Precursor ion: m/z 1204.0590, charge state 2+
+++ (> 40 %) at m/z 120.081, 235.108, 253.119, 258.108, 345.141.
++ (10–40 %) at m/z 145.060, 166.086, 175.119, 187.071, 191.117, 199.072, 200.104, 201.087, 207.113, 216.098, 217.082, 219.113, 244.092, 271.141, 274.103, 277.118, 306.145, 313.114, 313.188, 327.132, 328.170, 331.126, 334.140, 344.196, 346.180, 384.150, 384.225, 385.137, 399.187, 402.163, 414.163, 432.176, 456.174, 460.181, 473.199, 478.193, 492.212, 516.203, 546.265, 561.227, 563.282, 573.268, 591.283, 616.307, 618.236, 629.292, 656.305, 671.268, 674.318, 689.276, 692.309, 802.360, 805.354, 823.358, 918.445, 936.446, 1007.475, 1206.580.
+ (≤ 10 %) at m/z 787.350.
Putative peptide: SGGEFLTMLAQAISEQSGEAFSF - good, 90%
Theoretical neutral mass: 2406.1049 Da
Explained intensity: 60%
Bonds covered: 10 of 22
Species: Proteus mirabilis
Observed mass: 2406.103 Da
Residues whose order the peaks leave open: S1-G2, G3-E4, T7-M8, Q11-A12, I13-F21
Peak identities: immonium F (120.08), b2 (145.06), y1 (166.09), y2-H2O (235.11), internal GGE (244.09), y2 (253.12), internal GEA (258.11), internal AQA (271.14), internal SGE (274.10), internal AFS (306.15), b4-H2O (313.11), internal LAQ (313.19), internal SEQ-H2O (327.13), internal LTM-H2O (328.17), b4 (331.13), internal GEF (334.14), internal SEQ (345.14), internal LTM (346.18), internal LAQA (384.23), internal EQSG (402.16), b5-H2O (460.18), b5 (478.19), a6 (563.28), b6-H2O (573.27), b6 (591.28), b7-H2O (674.32), b8-H2O (805.35), b8 (823.36), b9-H2O (918.45), b9 (936.45), b10 (1007.48), b12 (1206.58)

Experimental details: The study's record names Candida albicans and Proteus mirabilis HI4320. Pellets were bead-beaten in SDS lysis buffer; supernatants were concentrated on C4 SPE. Proteins were reduced, alkylated, acetone-precipitated and digested with trypsin/LysC. Nano-LC on a 50 cm C18 column, positive ESI, Q Exactive HF data-dependent Top15 HCD, label-free. Sample conditions: strain: HI4320; medium: KBM cell culture medium; treatment: none (unconditioned medium); time: 5 h. Enzyme used for proteolysis: trypsin. Spectra from Q Exactive HF.